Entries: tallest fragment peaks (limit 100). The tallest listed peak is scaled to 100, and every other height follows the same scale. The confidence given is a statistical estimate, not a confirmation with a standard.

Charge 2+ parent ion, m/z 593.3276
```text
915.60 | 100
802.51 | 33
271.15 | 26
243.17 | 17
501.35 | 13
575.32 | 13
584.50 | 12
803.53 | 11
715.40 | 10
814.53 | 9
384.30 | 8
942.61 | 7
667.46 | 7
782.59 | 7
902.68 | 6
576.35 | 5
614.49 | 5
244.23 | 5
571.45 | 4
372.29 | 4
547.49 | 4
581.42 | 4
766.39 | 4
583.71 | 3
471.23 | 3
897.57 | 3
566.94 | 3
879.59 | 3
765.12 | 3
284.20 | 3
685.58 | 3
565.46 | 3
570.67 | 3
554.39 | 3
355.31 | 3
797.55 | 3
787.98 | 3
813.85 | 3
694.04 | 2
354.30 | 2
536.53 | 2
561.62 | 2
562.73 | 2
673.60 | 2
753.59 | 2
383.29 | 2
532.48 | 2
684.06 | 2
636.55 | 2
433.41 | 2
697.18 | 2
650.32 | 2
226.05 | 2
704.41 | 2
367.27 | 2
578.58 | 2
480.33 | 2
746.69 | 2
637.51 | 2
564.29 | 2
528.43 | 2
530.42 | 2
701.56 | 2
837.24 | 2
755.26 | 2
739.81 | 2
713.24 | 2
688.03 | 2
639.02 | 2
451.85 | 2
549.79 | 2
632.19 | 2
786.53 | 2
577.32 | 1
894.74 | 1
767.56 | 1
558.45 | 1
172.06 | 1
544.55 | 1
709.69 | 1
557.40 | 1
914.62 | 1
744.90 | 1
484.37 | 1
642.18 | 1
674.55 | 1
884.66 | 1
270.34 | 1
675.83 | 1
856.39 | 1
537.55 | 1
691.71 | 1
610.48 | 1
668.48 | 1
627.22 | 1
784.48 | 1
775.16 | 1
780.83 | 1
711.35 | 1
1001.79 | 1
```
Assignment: [+57.0215]-NVLSTLEQPK (fair)
Measured neutral mass: 1184.641 Da
Peak identities: y(8) = 915.60, y(7) = 802.51, b(2) = 271.15, a(2) = 243.17, y(4) = 501.35, prec-H2O^2 = 584.50, y(7)+i = 803.53, y(6) = 715.40, b(7) = 814.53, b(3) = 384.30, b(8) = 942.61, b(6)-H2O = 667.46, y(5) = 614.49, y(2) = 244.23, y(3) = 372.29, y(8)-H2O = 897.57, b(6) = 685.58, b(5)-H2O = 554.39, y(3)-NH3 = 355.31, b(7)-NH3 = 797.55, y(3)-H2O = 354.30, b(3)-NH3 = 367.27

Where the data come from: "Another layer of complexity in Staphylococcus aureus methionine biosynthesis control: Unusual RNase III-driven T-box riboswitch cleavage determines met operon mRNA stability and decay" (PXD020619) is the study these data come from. This one is from Staphylococcus aureus subsp. aureus str. Newman. Recorded for this sample: strain: Newman; material: cells; medium: chemically defined medium without methionine; treatment: methionine addition after methionine deprivation; dose: 10 mM methionine; time: 240 min after methionine addition; method: Orbitrap Elite, label-free. The protein sample was treated with trypsin for digestion. Fragmentation mode: CID. Expect fragment mass errors of up to 0.5 m/z.